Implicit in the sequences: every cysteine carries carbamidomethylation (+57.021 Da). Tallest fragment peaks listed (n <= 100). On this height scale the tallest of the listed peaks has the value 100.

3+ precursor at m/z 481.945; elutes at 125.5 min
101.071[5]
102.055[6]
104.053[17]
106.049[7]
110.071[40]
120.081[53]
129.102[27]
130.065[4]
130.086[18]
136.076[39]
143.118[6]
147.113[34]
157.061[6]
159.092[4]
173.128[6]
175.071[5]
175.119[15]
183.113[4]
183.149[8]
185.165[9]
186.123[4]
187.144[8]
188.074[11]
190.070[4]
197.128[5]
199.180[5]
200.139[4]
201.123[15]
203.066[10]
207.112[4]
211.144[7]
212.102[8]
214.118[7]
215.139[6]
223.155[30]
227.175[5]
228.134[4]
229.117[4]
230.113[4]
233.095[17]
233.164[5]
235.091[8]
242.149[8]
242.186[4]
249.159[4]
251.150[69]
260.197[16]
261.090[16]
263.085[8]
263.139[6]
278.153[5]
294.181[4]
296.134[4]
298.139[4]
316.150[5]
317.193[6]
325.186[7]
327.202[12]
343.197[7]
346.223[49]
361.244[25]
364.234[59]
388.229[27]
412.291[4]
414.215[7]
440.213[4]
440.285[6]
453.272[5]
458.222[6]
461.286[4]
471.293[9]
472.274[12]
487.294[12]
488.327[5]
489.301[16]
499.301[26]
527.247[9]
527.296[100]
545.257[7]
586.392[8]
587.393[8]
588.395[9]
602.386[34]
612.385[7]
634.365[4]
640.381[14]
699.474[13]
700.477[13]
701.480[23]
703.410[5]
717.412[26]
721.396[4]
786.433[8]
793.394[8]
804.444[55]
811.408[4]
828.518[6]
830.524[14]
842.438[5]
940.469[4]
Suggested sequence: HLLYISDLQTLK, probability 0.99
Elemental formula: C67H110N16O19
Calculated mass: 1442.8133 Da
Share of listed intensity explained: 63%
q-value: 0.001
Observed mass: 1442.813 Da
Fragment ions: {"b4": 527.296, "b2": 251.150, "b3": 364.234, "y7": 804.444, "b3-H2O": 346.223, "immonium H": 110.071, "immonium Y": 136.076, "y1": 147.113, "y5": 602.386, "a2": 223.155, "y1-H2O": 129.102, "a4": 499.301, "y6": 717.412, "y3": 361.244, "y1-NH3": 130.086, "y4": 489.301, "y2": 260.197, "int(IS)": 201.123, "b5": 640.381, "y4-NH3": 472.274, "int(SD)": 203.066, "y4-H2O": 471.293, "y7-H2O": 786.433, "int(QT-H2O)": 212.102, "int(LQ)": 242.149, "int(TL-CO)": 187.144, "int(LQT-H2O)": 325.186, "int(LQT)": 343.197, "a5": 612.385, "int(IS-CO)": 173.128, "int(DLQT)": 458.222, "int(TL)": 215.139, "int(ISD)": 316.150, "immonium Q": 101.071, "int(LL-CO)": 199.180, "int(SD-CO)": 175.071, "int(LL)": 227.175, "b7": 842.438, "int(TL-H2O)": 197.128, "int(DL)": 229.117, "int(IS-H2O)": 183.113, "int(QT)": 230.113, "y2-H2O": 242.186, "int(ISD-H2O)": 298.139}

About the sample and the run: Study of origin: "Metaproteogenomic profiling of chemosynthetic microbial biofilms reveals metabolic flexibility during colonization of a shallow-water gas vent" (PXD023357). The digesting enzyme was trypsin.